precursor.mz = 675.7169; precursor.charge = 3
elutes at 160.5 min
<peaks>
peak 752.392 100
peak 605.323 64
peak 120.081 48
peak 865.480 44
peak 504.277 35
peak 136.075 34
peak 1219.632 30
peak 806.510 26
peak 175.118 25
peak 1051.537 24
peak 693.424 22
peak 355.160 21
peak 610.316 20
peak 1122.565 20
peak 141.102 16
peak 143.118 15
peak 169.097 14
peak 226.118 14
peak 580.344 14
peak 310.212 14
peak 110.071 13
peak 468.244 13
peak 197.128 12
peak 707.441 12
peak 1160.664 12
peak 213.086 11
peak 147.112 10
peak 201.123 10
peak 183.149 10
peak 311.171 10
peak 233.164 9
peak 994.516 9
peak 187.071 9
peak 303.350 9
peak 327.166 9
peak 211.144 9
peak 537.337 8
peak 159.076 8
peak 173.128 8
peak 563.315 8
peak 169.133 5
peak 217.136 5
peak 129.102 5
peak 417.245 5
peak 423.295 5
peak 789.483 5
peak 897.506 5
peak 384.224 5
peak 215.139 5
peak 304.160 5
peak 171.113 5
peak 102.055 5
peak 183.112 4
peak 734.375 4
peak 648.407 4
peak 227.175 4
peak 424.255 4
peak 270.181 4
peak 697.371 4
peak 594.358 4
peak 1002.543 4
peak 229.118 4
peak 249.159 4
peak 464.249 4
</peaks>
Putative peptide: LGVNPVLLPAGEIFTSLER - firm
Calculated monoisotopic mass: 2024.1306 Da | Error: -0.9 ppm | Cleavages seen: 16 of 18 | Observed mass: 2024.129 Da | Order not shown by the fragments: L1-G2, P5-V6
Marked peaks: E immonium 102.055, F immonium 120.081, PA-CO internal 141.102, a2 143.118, GE-CO internal 159.076, PA internal 169.097, PV-CO internal 169.133, b2 171.113, SL-CO internal 173.128, y1 175.118, SL-H2O internal 183.112, LP-CO internal 183.149, GE internal 187.071, PV internal 197.128, SL internal 201.123, LP internal 211.144, PAG internal 226.118, LL internal 227.175, b3 270.181, y2 304.160, PVL internal 310.212, VNP internal 311.171, PAGE internal 355.160, b4 384.224, y3 417.245, PVLL internal 423.295, NPVL internal 424.255, b5-NH3 464.249, PAGEI internal 468.244, y4 504.277, b6-NH3 563.315, b6 580.344, y5 605.323, y11++ 610.316, b7 693.424, y6-H2O 734.375, y6 752.392, b8-NH3 789.483, b8 806.510, y7 865.480, y8 994.516, y9 1051.537, y10 1122.565, b12 1160.664, y11 1219.632

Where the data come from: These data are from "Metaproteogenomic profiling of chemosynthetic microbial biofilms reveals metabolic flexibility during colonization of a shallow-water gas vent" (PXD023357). Sample details: organism: microbial mat metagenome (Epsilon- and Gammaproteobacteria); material: filamentous microbial biofilm; setting: shallow-water marine gas vent, about 3 m depth; extract: total protein, Laemmli buffer and urea, in-gel trypsin digest; method: label-free nanoLC-MS/MS, C18, Q Exactive HF, data-dependent acquisition. Cleavage enzyme: trypsin.